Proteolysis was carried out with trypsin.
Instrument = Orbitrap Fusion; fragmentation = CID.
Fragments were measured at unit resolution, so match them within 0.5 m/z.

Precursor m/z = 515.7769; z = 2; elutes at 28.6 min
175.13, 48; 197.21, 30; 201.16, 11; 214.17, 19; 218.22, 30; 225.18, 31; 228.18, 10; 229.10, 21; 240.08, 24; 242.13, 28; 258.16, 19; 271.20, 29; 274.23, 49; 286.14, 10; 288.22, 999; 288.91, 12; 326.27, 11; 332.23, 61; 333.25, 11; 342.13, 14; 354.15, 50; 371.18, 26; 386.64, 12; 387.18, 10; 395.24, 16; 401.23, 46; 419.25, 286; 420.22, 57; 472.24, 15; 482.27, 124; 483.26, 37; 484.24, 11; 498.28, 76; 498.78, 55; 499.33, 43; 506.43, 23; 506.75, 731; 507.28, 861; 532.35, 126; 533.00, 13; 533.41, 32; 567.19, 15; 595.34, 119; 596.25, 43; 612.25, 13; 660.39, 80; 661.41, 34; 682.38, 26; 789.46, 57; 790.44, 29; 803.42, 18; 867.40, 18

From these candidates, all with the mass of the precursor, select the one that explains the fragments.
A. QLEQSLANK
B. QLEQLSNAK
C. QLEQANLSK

QLEQLSNAK, labeled B.

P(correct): 99%
Fragment matches: 218.22 is y2, 225.18 is b2-NH3, 242.13 is b2, 332.23 is y3, 354.15 is b3-NH3, 371.18 is b3, 401.23 is y4-H2O, 419.25 is y4, 420.22 is y4 iso1, 482.27 is b4-NH3, 483.26 is b4-NH3 iso1, 499.33 is b4, 506.75 is prec-H2O^2+, 532.35 is y5, 595.34 is b5-NH3, 596.25 is b5-NH3 iso1, 660.39 is y6, 661.41 is y6 iso1, 682.38 is b6-NH3, 789.46 is y7, 790.44 is y7 iso1